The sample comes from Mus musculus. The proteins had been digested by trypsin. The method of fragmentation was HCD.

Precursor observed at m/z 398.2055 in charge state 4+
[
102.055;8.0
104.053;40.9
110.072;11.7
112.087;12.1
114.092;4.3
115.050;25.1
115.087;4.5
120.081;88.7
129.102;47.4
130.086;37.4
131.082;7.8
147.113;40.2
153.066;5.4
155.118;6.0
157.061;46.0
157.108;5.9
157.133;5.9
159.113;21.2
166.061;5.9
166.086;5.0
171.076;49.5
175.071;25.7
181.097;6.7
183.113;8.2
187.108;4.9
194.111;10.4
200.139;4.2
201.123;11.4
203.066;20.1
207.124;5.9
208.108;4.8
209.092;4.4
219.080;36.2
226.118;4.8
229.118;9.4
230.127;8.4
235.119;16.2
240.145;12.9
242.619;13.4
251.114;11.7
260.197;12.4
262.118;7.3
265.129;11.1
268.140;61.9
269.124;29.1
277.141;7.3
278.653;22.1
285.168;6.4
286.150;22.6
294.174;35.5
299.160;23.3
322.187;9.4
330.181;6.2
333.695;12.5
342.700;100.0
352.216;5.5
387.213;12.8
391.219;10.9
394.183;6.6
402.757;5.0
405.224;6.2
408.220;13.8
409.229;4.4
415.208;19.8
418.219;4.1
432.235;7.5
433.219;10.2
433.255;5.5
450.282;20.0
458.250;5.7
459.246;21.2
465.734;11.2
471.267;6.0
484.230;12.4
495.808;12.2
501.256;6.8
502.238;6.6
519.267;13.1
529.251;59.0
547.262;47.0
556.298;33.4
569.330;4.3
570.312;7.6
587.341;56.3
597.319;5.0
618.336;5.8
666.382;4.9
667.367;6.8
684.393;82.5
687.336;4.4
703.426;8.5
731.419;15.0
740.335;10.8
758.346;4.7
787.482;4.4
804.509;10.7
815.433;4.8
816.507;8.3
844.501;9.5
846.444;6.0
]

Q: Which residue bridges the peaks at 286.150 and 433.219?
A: Observed 147.069, residue mass 147.068, matched to phenylalanine (F).

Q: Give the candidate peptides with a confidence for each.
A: ERFNIDMPHRFK
Confidence: 0.99
Other candidates: none in contention

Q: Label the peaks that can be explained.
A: 102.06 a1+, 104.05 immonium M, 110.07 immonium H, 112.09 immonium R-NH3, 120.08 immonium F, 129.10 y1-H2O+, 130.09 y1-NH3+, 147.11 y1+, 201.12 ID-CO internal, 207.12 PH-CO internal, 208.11 b3-H2O++, 229.12 ID internal, 235.12 PH internal, 262.12 FN internal, 265.13 b4-H2O++, 268.14 b2-H2O+, 269.12 b2-NH3+, 286.15 b2+, 294.17 y4++, 342.70 y5++, 391.22 PHR internal, 405.22 a3+, 408.22 y6++, 415.21 b3-H2O+, 418.22 RFN internal, 433.22 b3+, 433.26 y3-NH3+, 450.28 y3+, 465.73 y7++, 502.24 b8++, 519.27 a4+, 529.25 b4-H2O+, 547.26 b4+, 569.33 y4-H2O+, 570.31 y4-NH3+, 587.34 y4+, 667.37 y5-NH3+, 684.39 y5+, 758.35 b6-NH3+, 815.43 y6+